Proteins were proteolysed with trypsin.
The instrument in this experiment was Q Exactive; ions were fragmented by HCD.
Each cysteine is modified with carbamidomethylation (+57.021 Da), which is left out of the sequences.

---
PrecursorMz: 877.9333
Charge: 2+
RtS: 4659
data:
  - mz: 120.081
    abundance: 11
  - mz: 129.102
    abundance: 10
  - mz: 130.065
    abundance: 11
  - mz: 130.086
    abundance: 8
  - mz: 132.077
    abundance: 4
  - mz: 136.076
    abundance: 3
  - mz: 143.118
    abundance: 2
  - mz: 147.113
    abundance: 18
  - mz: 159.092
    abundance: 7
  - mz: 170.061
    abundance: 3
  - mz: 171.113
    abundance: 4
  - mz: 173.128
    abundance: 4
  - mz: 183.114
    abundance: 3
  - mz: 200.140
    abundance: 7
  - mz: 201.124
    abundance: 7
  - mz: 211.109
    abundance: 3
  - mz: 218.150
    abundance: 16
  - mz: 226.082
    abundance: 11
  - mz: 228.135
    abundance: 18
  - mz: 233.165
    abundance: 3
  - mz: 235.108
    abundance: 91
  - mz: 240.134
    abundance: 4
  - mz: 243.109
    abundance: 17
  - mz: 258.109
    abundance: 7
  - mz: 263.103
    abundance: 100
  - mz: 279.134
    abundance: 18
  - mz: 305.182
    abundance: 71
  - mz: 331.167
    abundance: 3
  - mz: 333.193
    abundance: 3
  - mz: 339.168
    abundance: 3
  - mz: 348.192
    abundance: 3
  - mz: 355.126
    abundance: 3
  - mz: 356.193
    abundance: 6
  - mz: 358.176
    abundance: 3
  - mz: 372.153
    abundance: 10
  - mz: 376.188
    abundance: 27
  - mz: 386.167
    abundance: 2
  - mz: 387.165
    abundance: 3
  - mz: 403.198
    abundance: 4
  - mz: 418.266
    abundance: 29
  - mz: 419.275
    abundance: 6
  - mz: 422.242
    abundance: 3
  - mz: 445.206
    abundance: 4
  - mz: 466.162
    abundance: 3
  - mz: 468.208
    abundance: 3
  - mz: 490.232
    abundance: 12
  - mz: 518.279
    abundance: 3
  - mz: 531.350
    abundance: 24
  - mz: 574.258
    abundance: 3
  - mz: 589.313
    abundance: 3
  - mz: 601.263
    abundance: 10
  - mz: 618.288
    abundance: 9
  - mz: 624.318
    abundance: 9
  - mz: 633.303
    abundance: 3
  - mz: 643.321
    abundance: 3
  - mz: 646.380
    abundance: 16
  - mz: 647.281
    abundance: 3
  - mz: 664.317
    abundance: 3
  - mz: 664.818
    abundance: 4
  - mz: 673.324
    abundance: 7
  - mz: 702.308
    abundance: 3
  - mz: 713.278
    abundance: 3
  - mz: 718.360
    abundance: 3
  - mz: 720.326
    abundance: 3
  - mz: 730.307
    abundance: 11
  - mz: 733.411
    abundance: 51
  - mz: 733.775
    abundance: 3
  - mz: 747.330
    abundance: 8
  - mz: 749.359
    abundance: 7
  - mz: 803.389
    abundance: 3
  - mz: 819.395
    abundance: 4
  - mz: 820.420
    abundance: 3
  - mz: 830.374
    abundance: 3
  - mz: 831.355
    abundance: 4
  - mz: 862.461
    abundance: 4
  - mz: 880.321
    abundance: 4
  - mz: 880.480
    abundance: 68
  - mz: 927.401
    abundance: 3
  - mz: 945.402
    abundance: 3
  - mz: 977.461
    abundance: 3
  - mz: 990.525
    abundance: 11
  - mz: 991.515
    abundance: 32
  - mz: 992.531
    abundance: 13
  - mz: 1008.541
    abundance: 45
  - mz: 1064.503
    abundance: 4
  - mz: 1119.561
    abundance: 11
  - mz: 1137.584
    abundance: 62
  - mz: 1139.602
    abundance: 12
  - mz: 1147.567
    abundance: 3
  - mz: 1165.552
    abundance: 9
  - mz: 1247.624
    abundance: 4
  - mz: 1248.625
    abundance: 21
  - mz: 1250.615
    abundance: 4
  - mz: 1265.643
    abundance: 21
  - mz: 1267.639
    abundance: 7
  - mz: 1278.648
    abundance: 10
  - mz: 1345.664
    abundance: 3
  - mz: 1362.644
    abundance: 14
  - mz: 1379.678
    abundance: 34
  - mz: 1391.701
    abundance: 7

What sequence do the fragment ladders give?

The precursor has m/z 877.9333 and charge 2+, which gives a neutral mass of 1753.852 Da.

Series: y; read from: C-terminus; start: water plus a proton (19.018):
y1 147.113: +128.095 = K
y2 218.150: +71.037 = A
y3 305.182: +87.032 = S
y4 418.266: +113.084 = L/I
y5 531.350: +113.084 = L/I
y6 646.380: +115.030 = D
y7 733.411: +87.031 = S
y8 880.480: +147.069 = F
y9 1008.541: +128.061 = Q
y10 1137.584: +129.043 = E
y11 1265.643: +128.059 = Q
y12 1379.678: +114.035 = N
Delta mass, final y ion to intact peptide (MH+): 375.18 = an open gap

We read the b series from the N-terminus, starting from a proton (1.007):
b2 263.103: +262.096 = a gap consistent with D + F, or M + M
b3 376.188: +113.085 = L/I
b4 490.232: +114.044 = N
b5 618.288: +128.056 = Q
b6 747.330: +129.042 = E

These steps get as far as <gap 262.096>LNQEQFSDLLSAK, leaving the gaps open. Each L may be isoleucine.

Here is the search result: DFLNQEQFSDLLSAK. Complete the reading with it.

262.096: DF, 262.095 by calculation
Calculated mass 1753.852 Da; observed 1753.852 Da.

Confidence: very strong, 99%
Peak annotations: {"y(1)+": 147.113, "y(2)+": 218.150, "y(3)+": 305.182, "y(4)+": 418.266, "y(5)+": 531.350, "y(6)+": 646.380, "y(7)+": 733.411, "y(8)+": 880.480, "y(9)+": 1008.541, "y(10)+": 1137.584, "y(11)+": 1265.643, "y(12)+": 1379.678, "y(14)++": 820.420, "b(2)+": 263.103, "b(3)+": 376.188, "b(4)+": 490.232, "b(5)+": 618.288, "b(6)+": 747.330, "y(1)-H2O+": 129.102, "y(1)-NH3+": 130.086, "y(2)-H2O+": 200.140, "y(2)-NH3+": 201.124, "y(8)-H2O+": 862.461, "y(9)-H2O+": 990.525, "y(9)-NH3+": 991.515, "y(10)-H2O+": 1119.561, "y(11)-H2O+": 1247.624, "y(11)-NH3+": 1248.625, "y(11)-H2O++": 624.318, "y(12)-NH3+": 1362.644, "b(3)-H2O+": 358.176, "b(5)-NH3+": 601.263, "b(6)-NH3+": 730.307, "a(2)+": 235.108, "a(3)+": 348.192, "int. LN": 228.135, "int. NQ": 243.109, "int. QE": 258.109, "int. LNQ": 356.193, "int. NQE": 372.153, "int. QEQ": 386.167, "F immonium": 120.081}